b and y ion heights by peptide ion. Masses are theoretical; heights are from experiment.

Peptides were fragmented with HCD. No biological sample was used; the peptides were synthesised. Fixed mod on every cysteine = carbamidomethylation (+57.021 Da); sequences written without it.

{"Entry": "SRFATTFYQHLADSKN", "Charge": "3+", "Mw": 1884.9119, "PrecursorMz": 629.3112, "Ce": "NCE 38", "masses": [133.061, 1102.532, 811.410, 620.299, 974.473, 664.341, 563.294, 784.395, 462.246, 647.336, 769.873, 676.841, 391.209, 534.252, 261.156, 131.081, 611.796, 712.359, 487.740, 406.208, 1239.591, 712.844, 392.701], "heights": [100, 82, 67, 54, 34, 32, 26, 22, 21, 20, 18, 16, 13, 13, 12, 9, 9, 6, 6, 6, 5, 4, 4], "ann": ["y1", "b9", "b7", "b10++", "b8", "b6", "b5", "y7", "b4", "y6", "b13++", "b11++", "b3", "y5", "y2", "y2++", "y10++", "b12++", "b8++", "b7++", "b10", "y12++", "y7++"]}

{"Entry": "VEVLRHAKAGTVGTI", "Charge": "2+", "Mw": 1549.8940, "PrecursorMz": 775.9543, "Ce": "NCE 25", "masses": [631.372, 710.407, 659.883, 933.563, 661.899, 1004.600, 805.468, 581.838, 597.372, 618.346, 746.441, 229.118, 817.478, 734.431], "heights": [100, 96, 36, 30, 27, 18, 16, 15, 13, 11, 10, 8, 7, 7], "ann": ["b12++", "b14++", "b13++", "b8", "y13++", "b9", "b7", "b11++", "b5", "y7", "y8", "b2", "y9", "b6"]}

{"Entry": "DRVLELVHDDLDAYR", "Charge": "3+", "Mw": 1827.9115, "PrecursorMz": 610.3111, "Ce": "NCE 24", "masses": [502.725, 825.483, 867.384, 481.775, 710.857, 539.288, 726.414, 596.801, 409.219, 613.330, 1004.443, 752.357, 608.801, 637.330, 653.344, 524.246, 746.376, 552.259, 175.119, 827.907, 779.399, 729.865, 363.711, 272.135, 673.323, 413.245, 307.169, 338.182], "heights": [100, 58, 49, 43, 34, 32, 30, 29, 27, 20, 20, 19, 17, 15, 11, 11, 10, 9, 7, 4, 4, 4, 3, 2, 2, 2, 1, 1], "ann": ["y8++", "b7", "y7", "b8++", "b12++", "b9++", "b6", "b10++", "y3", "b5", "y8", "y6", "y10++", "y5", "b11++", "y4", "b13++", "y9++", "y1", "b14++", "y13++", "y12++", "b6++", "b2", "y11++", "b7++", "b5++", "y2"]}

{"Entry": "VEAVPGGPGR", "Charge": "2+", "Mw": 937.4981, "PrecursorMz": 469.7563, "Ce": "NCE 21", "masses": [540.289, 300.155, 399.224, 229.118, 710.394, 270.648, 639.357, 443.236, 320.182, 839.437, 420.222, 386.215, 496.277, 329.193, 355.701, 553.298, 610.320, 175.119, 232.140], "heights": [100, 40, 29, 19, 15, 7, 4, 2, 2, 1, 1, 1, 1, 1, 1, 1, 1, 1, 1], "ann": ["y6", "b3", "b4", "b2", "y8", "y6++", "y7", "y5", "y7++", "y9", "y9++", "y4", "b5", "y3", "y8++", "b6", "b7", "y1", "y2"]}

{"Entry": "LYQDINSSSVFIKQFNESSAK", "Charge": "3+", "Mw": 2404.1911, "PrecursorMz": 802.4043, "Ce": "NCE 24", "masses": [1065.029, 1001.000, 886.944, 277.155, 943.486, 829.923, 520.240, 405.213, 786.407, 1146.561, 910.427, 1038.521, 633.324, 519.764, 649.841, 521.257, 1298.674, 782.368, 742.891, 392.214, 1151.605, 635.299, 747.367, 576.306, 305.182, 218.150, 147.113], "heights": [100, 97, 85, 50, 35, 25, 21, 20, 13, 11, 9, 7, 7, 7, 7, 6, 6, 6, 6, 5, 4, 3, 3, 3, 2, 2, 2], "ann": ["y19++", "y18++", "y16++", "b2", "y17++", "y15++", "b4", "b3", "y14++", "y20++", "y8", "y9", "b5", "y9++", "y11++", "y5", "y11", "y7", "y13++", "y4", "y10", "y6", "b6", "y10++", "y3", "y2", "y1"]}

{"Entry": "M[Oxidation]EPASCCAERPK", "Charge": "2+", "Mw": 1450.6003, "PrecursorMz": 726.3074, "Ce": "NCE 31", "masses": [588.268, 1175.530, 277.085, 1007.440, 920.408, 1078.477, 504.223, 760.377, 244.166, 400.267, 445.175, 1208.449, 652.790, 600.346, 529.309, 653.255, 532.207, 1052.348], "heights": [100, 43, 14, 13, 8, 6, 5, 5, 5, 4, 3, 3, 3, 3, 2, 2, 2, 1], "ann": ["y10++", "y10", "b2", "y8", "y7", "y9", "y8++", "y6", "y2", "y3", "b4", "b10", "y11++", "y5", "y4", "b11++", "b5", "b9"]}

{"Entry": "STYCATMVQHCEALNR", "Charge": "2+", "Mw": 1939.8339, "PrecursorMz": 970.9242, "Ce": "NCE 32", "masses": [1027.474, 899.415, 1126.542, 1358.630, 1257.583, 762.356, 1429.667, 473.283, 876.884, 795.353, 1589.698, 602.326, 175.119, 289.162, 679.819, 715.337, 402.246, 189.087, 512.181, 684.266, 629.295, 352.150, 583.218, 563.775, 815.306, 927.408, 1179.492, 1752.761, 1468.565, 514.241, 1539.603, 914.375, 1766.729], "heights": [100, 88, 75, 61, 54, 52, 45, 30, 25, 22, 21, 18, 17, 17, 15, 13, 12, 11, 10, 10, 9, 8, 7, 6, 5, 5, 4, 4, 3, 2, 2, 2, 2], "ann": ["y8", "y7", "y9", "y11", "y10", "y6", "y12", "y4", "y14++", "y13++", "y13", "y5", "y1", "y2", "y11++", "y12++", "y3", "b2", "b4", "b6", "y10++", "b3", "b5", "y9++", "b7", "y15++", "b10", "y14", "b12", "y8++", "b13", "b8", "b15"]}

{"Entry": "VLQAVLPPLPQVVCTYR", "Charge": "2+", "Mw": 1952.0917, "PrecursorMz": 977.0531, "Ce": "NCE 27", "masses": [1329.698, 665.353, 511.324, 1442.782, 412.255, 624.408, 341.218, 1232.646, 1022.509, 213.160, 1541.851, 721.895, 1612.888, 698.329], "heights": [100, 37, 25, 20, 19, 14, 7, 5, 5, 3, 3, 2, 2, 1], "ann": ["y11", "y11++", "b5", "y12", "b4", "b6", "b3", "y10", "y8", "b2", "y13", "y12++", "y14", "y5"]}

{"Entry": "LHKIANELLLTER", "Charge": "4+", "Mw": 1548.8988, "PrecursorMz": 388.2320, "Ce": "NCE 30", "masses": [405.209, 175.119, 518.293, 460.272, 251.150, 304.162, 403.730, 806.452, 919.536, 492.329, 379.245, 563.366, 516.814, 339.208, 631.377, 259.650], "heights": [100, 49, 36, 26, 22, 22, 18, 13, 13, 7, 6, 5, 3, 3, 2, 1], "ann": ["y3", "y1", "y4", "b8++", "b2", "y2", "b7++", "b7", "b8", "b4", "b3", "b5", "b9++", "b6++", "y5", "y4++"]}

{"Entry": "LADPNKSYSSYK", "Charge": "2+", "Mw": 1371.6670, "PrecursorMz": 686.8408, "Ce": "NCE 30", "masses": [537.267, 594.780, 1073.526, 734.336, 300.155, 630.299, 185.128, 147.113, 1188.553, 310.176, 862.430, 976.473, 484.240, 397.208, 647.304, 488.740, 1063.505, 1226.569, 889.441, 1259.590, 726.378, 639.346, 511.251], "heights": [100, 36, 33, 19, 19, 18, 14, 13, 10, 9, 9, 8, 6, 6, 5, 5, 4, 3, 2, 2, 2, 1, 1], "ann": ["y9++", "y10++", "y9", "y6", "b3", "y11++", "b2", "y1", "y10", "y2", "y7", "y8", "y4", "y3", "y5", "y8++", "b10", "b11", "b8", "y11", "b7", "b6", "b5"]}

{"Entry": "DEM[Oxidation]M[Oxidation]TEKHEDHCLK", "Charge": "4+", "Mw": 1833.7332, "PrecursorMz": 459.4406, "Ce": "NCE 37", "masses": [147.113, 420.228, 469.711, 557.286, 801.356, 245.077, 648.804, 260.197, 533.759, 672.313, 938.415, 279.147], "heights": [100, 94, 75, 72, 65, 49, 39, 38, 37, 34, 30, 27], "ann": ["y1", "y3", "y7++", "y4", "y6", "b2", "y10++", "y2", "y8++", "y5", "y7", "y4++"]}